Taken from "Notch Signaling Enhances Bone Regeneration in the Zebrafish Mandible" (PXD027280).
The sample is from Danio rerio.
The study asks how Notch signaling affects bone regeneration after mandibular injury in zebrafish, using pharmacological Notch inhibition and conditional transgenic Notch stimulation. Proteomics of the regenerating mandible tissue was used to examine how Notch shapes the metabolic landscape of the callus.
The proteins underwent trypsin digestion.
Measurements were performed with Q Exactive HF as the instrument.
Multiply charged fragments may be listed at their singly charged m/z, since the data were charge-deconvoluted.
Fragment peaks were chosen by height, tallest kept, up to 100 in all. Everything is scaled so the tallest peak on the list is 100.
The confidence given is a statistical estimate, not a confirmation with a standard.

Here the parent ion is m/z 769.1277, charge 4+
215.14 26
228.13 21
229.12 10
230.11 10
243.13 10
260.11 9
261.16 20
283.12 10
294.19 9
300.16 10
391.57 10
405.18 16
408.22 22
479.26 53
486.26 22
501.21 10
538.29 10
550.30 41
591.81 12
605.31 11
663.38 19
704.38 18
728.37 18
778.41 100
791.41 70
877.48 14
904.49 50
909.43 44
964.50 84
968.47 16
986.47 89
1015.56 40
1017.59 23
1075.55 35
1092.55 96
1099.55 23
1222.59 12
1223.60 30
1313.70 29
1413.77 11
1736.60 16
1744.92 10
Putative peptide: VGTDILEEEITQFEDYVQSVDIAAFNK 99%
PTMs: none; Formula: C137H209N31O49; Precursor error: +0.0 ppm; Explained intensity: 61%; Bonds covered: 13 of 26; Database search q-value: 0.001; Species: Danio rerio
Ion assignments: 261.16 [y2 +NK]; 408.22 [y3 +F]; 479.26 [y4 +A]; 550.30 [y5 +A]; 663.38 [y6 +I]; 778.41 [y7 +D]; 877.48 [y8 +V]; 964.50 [y9 +S]; 1092.55 [y10 +Q]; 486.26 [b5]; 728.37 [b7 +LE]; 986.47 [b9 +EE]; 1099.55 [b10 +I]; 1075.55 [y10-NH3]; 215.14 [internal IT]; 228.13 [internal VQ]; 229.12 [internal DI]; 230.11 [internal TQ]; 243.13 [internal LE]; 300.16 [internal DIA]